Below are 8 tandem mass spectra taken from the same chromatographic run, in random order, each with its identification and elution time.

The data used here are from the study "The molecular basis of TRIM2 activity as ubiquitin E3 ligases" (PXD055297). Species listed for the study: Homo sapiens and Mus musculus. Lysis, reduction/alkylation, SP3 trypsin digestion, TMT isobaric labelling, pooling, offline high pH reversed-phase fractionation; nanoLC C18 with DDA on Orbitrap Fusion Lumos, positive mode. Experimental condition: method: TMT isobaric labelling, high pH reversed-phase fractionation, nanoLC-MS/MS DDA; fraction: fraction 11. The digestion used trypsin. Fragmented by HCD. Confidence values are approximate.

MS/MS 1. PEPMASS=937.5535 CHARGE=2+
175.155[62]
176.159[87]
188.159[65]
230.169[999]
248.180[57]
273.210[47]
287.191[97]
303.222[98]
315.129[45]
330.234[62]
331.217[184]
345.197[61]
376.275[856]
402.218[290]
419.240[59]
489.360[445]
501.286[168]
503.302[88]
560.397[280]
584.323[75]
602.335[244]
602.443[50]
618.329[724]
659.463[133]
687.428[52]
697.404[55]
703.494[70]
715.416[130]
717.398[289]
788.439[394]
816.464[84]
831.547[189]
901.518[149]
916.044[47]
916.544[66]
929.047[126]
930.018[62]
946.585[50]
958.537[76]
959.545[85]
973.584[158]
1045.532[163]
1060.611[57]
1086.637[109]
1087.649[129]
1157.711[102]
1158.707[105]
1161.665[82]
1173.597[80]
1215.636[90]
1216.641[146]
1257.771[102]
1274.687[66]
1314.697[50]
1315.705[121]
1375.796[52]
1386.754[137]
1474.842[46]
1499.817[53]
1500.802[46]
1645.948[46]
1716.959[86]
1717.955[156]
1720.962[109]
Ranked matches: {"[TMT6plex]-TATDVALGQEVAIK[TMT6plex]": "very high, 99%"}
Assigned peaks: 376.275 is y1, 489.360 is y2, 560.397 is y3, 659.463 is y4, 973.584 is y7, 1157.711 is y9, 331.217 is b1, 503.302 is b3, 618.329 is b4, 717.398 is b5, 788.439 is b6, 901.518 is b7, 958.537 is b8, 1215.636 is b10, 1314.697 is b11, 303.222 is a1, 929.047 is p-17^2, 315.129 is internal GQE, 230.169 is cleaved tag, 959.545 is b8+i, 1158.707 is y9+i
RT (min): 63.6

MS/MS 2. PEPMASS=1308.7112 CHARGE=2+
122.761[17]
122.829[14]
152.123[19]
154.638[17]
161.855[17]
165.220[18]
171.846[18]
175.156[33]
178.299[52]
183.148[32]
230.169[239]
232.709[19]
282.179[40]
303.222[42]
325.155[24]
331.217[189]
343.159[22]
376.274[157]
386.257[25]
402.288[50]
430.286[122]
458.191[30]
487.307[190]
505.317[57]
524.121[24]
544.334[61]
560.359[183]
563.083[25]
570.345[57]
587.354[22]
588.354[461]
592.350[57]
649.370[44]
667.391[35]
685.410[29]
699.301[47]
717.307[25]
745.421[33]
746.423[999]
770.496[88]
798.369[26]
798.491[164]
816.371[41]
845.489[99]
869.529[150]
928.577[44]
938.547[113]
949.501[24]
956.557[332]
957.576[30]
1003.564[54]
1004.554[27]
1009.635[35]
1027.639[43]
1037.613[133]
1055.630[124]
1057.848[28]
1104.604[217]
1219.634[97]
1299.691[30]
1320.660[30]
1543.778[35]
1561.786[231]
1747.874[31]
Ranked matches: {"[TMT6plex]-TVGTPIASVPGSTN[Deamidated]TGTVPGSEK[TMT6plex]": "very high, 99%"}
Assigned peaks: 376.274 is y1, 505.317 is y2, 592.350 is y3, 649.370 is y4, 746.423 is y5, 845.489 is y6, 1003.564 is y8, 1104.604 is y9, 1219.634 is y10, 1561.786 is y14, 1747.874 is y16, 331.217 is b1, 430.286 is b2, 487.307 is b3, 588.354 is b4, 685.410 is b5, 798.491 is b6, 869.529 is b7, 956.557 is b8, 1055.630 is b9, 1543.778 is y14-18, 570.345 is b4-18, 667.391 is b5-18, 938.547 is b8-18, 1037.613 is b9-18, 303.222 is a1, 402.288 is a2, 560.359 is a4, 770.496 is a6, 1027.639 is a9, 1299.691 is p-18^2, 282.179 is internal PIA, 343.159 is internal PGST, 230.169 is cleaved tag
RT (min): 58.9

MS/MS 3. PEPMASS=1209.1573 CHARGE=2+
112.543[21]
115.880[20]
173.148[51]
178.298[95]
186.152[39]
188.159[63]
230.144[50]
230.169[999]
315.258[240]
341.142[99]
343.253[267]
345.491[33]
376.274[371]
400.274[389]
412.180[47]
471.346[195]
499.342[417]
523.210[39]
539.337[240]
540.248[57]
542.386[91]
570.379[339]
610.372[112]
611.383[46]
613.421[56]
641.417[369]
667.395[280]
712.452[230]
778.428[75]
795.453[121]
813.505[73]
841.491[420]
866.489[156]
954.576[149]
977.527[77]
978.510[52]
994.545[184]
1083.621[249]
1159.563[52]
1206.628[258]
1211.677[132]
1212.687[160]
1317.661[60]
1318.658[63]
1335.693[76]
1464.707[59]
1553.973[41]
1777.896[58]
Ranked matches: {"[TMT6plex]-IGVAAAELEQPDQAQGAYK[TMT6plex]": "very high, 99%"}
Assigned peaks: 376.274 is y1, 539.337 is y2, 610.372 is y3, 667.395 is y4, 795.453 is y5, 866.489 is y6, 994.545 is y7, 1206.628 is y9, 343.253 is b1, 400.274 is b2, 499.342 is b3, 570.379 is b4, 641.417 is b5, 712.452 is b6, 841.491 is b7, 954.576 is b8, 1083.621 is b9, 1211.677 is b10, 778.428 is y5-17, 977.527 is y7-17, 1317.661 is y10-17, 315.258 is a1, 471.346 is a3, 542.386 is a4, 613.421 is a5, 813.505 is a7, 341.142 is internal QPD, 412.180 is internal PDQA, 230.169 is cleaved tag, 1212.687 is b10+i, 1318.658 is y10-17+i
RT (min): 65.9

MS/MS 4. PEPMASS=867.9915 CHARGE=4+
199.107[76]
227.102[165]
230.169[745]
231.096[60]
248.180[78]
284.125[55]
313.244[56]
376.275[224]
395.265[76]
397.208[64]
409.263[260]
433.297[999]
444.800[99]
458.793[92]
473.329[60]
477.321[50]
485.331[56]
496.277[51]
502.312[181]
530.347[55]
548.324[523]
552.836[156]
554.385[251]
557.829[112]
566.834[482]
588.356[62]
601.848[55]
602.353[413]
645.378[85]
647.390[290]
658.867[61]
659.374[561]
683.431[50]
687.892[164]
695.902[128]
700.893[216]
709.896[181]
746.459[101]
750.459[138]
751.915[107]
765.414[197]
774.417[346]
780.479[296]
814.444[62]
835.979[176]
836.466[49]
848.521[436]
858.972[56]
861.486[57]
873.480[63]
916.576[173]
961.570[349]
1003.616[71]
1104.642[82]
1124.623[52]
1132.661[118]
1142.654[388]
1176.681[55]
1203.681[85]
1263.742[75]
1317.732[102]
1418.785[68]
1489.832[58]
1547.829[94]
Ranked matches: {"[TMT6plex]-K[TMT6plex]TEVSEANTEPEPVK[TMT6plex]PEGLVVN[Deamidated]GK[TMT6plex]": "very high, 99%"}
Assigned peaks: 376.275 is y1, 433.297 is y2, 548.324 is y3, 647.390 is y4, 746.459 is y5, 1142.654 is y9, 750.459 is y10^2, 848.521 is y12^2, 961.570 is y14^2, 409.263 is b3^2, 916.576 is b4, 458.793 is b4^2, 1003.616 is b5, 502.312 is b5^2, 1132.661 is b6, 566.834 is b6^2, 1203.681 is b7, 602.353 is b7^2, 1317.732 is b8, 659.374 is b8^2, 1418.785 is b9, 709.896 is b9^2, 1547.829 is b10, 774.417 is b10^2, 1124.623 is y17-18^2, 557.829 is b6-18^2, 700.893 is b9-18^2, 765.414 is b10-18^2, 199.107 is internal EP-28, 227.102 is internal EP, 231.096 is internal TE, 284.125 is internal PEG, 397.208 is internal PEGL, 496.277 is internal PEGLV, 554.385 is internal PVK[TMT6plex], 683.431 is internal EPVK[TMT6plex], 780.479 is internal PEPVK[TMT6plex], 230.169 is cleaved tag
RT (min): 56.2

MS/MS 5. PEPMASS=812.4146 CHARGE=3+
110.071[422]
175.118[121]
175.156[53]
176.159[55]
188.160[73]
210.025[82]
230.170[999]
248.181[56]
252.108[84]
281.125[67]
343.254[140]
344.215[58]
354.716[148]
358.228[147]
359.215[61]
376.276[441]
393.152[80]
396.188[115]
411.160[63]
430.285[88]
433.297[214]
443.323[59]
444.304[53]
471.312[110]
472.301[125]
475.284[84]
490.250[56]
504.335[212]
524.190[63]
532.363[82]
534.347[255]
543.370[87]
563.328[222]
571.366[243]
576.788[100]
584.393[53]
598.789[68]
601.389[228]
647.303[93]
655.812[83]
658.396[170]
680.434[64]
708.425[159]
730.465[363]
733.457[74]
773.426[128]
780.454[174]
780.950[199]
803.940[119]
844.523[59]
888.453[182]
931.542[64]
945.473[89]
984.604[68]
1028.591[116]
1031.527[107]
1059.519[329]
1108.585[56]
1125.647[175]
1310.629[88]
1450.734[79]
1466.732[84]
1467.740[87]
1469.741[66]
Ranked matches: {"[TMT6plex]-LSLDDDGNHNPPSNPVTGK[TMT6plex]": "high, 90%"}
Assigned peaks: 376.276 is y1, 433.297 is y2, 534.347 is y3, 730.465 is y5, 931.542 is y7, 1028.591 is y8, 1125.647 is y9, 563.328 is y9^2, 343.254 is b1, 430.285 is b2, 543.370 is b3, 658.396 is b4, 773.426 is b5, 888.453 is b6, 945.473 is b7, 1059.519 is b8, 598.789 is b9^2, 1310.629 is b10, 655.812 is b10^2, 647.303 is b10-17^2, 1031.527 is a8, 252.108 is internal NH, 396.188 is internal NPPS, 110.071 is Imm-H, 230.170 is cleaved tag
RT (min): 52.5

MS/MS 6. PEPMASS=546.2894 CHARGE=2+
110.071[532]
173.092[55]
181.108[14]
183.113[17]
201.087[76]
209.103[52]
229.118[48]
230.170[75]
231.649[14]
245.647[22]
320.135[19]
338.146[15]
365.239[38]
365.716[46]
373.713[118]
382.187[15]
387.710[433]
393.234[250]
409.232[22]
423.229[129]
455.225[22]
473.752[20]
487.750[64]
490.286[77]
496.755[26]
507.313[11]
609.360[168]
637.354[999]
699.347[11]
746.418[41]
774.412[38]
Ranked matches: {"[TMT6plex]-YPFHAEV": "very high, 98%"}
Assigned peaks: 455.225 is y4, 699.347 is y6, 393.234 is b1, 490.286 is b2, 637.354 is b3, 774.412 is b4, 387.710 is b4^2, 423.229 is b5^2, 487.750 is b6^2, 229.118 is y2-18, 365.239 is a1, 609.360 is a3, 746.418 is a4, 173.092 is internal AE-28, 181.108 is internal HA-28, 201.087 is internal AE, 209.103 is internal HA, 320.135 is internal HAE-18, 338.146 is internal HAE, 382.187 is internal PFH, 110.071 is Imm-H, 230.170 is cleaved tag
RT (min): 53.9

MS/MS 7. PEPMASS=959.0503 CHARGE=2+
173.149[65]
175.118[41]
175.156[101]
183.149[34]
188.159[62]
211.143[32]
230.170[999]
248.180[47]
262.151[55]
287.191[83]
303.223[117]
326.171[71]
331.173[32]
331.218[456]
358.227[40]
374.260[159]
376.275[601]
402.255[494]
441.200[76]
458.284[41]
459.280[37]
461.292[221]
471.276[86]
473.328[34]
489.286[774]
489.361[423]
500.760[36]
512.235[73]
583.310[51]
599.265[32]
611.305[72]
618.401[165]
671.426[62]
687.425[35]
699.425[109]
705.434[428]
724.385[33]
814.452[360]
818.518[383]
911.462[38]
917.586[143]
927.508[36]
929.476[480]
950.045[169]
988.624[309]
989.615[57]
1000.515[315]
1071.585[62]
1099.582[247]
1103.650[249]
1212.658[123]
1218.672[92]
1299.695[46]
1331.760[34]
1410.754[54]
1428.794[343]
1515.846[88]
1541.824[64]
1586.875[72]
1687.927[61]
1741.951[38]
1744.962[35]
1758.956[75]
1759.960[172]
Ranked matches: {"[TMT6plex]-TASPLDDAVLSELK[TMT6plex]": "very high, 99%"}
Assigned peaks: 376.275 is y1, 489.361 is y2, 618.401 is y3, 705.434 is y4, 818.518 is y5, 917.586 is y6, 988.624 is y7, 1103.650 is y8, 1218.672 is y9, 1331.760 is y10, 1515.846 is y12, 1586.875 is y13, 331.218 is b1, 402.255 is b2, 489.286 is b3, 699.425 is b5, 814.452 is b6, 929.476 is b7, 1000.515 is b8, 1099.582 is b9, 1212.658 is b10, 1299.695 is b11, 1541.824 is b13, 687.425 is y4-18, 471.276 is b3-18, 911.462 is b7-18, 303.223 is a1, 374.260 is a2, 461.292 is a3, 671.426 is a5, 1071.585 is a9, 950.045 is p-18^2, 183.149 is internal PL-28, 211.143 is internal PL, 326.171 is internal PLD, 441.200 is internal PLDD, 512.235 is internal PLDDA, 611.305 is internal PLDDAV, 230.170 is cleaved tag
RT (min): 85.1

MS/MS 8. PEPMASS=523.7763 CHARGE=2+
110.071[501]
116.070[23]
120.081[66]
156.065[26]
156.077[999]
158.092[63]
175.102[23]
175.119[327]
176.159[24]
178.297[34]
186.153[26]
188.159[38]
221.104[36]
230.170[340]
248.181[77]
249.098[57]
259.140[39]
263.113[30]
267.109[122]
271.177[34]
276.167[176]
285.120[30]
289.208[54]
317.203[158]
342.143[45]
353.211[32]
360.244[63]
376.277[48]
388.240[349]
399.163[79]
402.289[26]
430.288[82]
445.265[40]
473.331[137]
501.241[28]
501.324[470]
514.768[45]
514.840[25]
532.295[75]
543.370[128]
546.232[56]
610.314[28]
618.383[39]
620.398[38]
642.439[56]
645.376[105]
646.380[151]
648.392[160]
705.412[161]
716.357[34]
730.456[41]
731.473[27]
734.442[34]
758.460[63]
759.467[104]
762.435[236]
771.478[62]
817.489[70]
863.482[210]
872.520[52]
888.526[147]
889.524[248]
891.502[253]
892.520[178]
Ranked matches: {"[TMT6plex]-SAIFGGEH": "very high, 99%"}
Assigned peaks: 156.077 is y1, 285.120 is y2, 342.143 is y3, 399.163 is y4, 546.232 is y5, 317.203 is b1, 388.240 is b2, 501.324 is b3, 648.392 is b4, 705.412 is b5, 762.435 is b6, 267.109 is y2-18, 289.208 is a1, 360.244 is a2, 473.331 is a3, 620.398 is a4, 734.442 is a6, 514.768 is p-18^2, 110.071 is Imm-H, 120.081 is Imm-F, 230.170 is cleaved tag
RT (min): 38.2